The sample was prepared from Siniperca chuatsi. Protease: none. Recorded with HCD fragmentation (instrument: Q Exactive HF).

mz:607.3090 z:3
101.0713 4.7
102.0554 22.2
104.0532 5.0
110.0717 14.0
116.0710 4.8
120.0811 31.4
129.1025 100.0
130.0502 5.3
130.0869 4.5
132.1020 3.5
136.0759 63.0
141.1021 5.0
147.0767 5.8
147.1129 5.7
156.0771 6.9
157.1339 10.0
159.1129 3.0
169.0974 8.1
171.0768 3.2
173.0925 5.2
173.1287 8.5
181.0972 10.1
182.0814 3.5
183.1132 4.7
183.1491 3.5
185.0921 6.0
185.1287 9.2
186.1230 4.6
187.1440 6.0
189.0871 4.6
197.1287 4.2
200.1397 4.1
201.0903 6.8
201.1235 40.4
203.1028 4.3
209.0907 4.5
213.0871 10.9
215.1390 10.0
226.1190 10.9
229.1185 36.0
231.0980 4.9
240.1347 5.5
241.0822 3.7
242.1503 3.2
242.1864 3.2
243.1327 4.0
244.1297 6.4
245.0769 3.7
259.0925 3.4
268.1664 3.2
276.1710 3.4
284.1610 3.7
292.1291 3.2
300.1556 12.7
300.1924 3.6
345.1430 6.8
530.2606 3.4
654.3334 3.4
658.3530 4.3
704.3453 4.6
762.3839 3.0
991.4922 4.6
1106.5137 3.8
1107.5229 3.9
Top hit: VEALTSLDGEFKGKYY
ID confidence: 99%
Modifications: none | Monoisotopic mass: 1818.9040 Da | Bond coverage: 9 of 15 | From protein: creatine kinase (C7ASM1)
Identified fragments:
y1	182.0814
y2	345.1430
y4	530.2606
y5	658.3530
y8	991.4922
y9	1106.5137
y12^2	704.3453
b2	229.1185
b3	300.1556
a2	201.1235
Imm-E	102.0554
Imm-F	120.0811
Imm-Y	136.0759
y9 M+1	1107.5229